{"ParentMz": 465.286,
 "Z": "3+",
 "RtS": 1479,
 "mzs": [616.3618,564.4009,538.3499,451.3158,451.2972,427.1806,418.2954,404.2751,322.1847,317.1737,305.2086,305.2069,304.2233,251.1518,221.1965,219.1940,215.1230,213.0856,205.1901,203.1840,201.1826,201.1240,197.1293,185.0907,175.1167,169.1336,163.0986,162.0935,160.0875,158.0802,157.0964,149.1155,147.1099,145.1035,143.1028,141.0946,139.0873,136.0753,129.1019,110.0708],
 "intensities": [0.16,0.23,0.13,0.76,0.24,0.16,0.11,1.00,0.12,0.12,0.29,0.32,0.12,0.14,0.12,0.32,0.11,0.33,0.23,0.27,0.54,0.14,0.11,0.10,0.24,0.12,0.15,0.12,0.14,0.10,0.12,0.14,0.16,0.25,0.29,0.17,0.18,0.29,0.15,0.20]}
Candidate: [iTRAQ8plex]-VPDVDIK[iTRAQ8plex]
Probability: 95%
Lower-ranked matches: none close
PTMs: an iTRAQ 8-plex tag on the N-terminus and an iTRAQ 8-plex tag on K7
Formula: C49[13C]14H108N14[15N]2O18
Calculated mass: 1392.8438 Da
Species: Felis catus
Measured neutral mass: 1392.836 Da
Assigned peaks: {"b1": 404.2751, "int(PDVD)": 427.1806, "y1": 451.3158, "y2": 564.4009, "b3": 616.3618}

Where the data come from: The sample material stems from Felis catus. The sample: time: 7 days post-infection. Digestion: trypsin. Instrument: TripleTOF 5600.